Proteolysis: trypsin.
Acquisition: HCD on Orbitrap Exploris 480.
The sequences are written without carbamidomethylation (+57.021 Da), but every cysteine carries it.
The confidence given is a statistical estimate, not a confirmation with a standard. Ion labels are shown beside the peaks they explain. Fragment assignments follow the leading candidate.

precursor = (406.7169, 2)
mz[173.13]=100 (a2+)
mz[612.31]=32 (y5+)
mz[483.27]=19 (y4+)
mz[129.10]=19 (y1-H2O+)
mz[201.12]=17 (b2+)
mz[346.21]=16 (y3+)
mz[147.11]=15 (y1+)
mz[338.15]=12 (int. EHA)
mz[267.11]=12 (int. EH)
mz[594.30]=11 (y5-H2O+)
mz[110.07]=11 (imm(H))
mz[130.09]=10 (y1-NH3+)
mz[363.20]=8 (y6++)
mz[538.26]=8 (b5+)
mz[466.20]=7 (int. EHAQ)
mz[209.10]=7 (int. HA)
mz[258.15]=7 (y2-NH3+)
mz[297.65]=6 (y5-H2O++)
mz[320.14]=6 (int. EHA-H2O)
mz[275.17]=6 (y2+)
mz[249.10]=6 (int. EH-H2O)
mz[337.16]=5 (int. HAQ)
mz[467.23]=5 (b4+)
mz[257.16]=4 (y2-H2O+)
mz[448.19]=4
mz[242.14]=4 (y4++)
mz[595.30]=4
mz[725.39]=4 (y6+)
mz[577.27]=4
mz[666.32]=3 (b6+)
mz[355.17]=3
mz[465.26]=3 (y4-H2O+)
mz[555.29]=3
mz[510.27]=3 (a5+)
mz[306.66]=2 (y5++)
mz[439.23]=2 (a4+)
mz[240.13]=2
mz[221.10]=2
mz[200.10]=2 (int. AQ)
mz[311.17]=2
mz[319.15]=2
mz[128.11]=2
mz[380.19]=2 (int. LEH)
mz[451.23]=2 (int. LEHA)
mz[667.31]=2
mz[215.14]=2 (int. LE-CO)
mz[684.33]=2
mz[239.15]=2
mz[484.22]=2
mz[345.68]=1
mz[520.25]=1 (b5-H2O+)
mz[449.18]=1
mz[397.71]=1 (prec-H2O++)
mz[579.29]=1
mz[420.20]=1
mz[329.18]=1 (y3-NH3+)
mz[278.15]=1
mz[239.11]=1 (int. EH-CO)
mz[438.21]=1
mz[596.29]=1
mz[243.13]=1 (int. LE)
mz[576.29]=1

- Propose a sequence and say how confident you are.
  SLEHAQK
Probability: 0.99

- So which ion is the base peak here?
  The peak at m/z 173.13 is a2+: the first 2 residues (SL), charge 1+, minus CO.

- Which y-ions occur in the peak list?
  y1, y2, y3, y4, y5 and y6.

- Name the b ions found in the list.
  b2, b4, b5 and b6.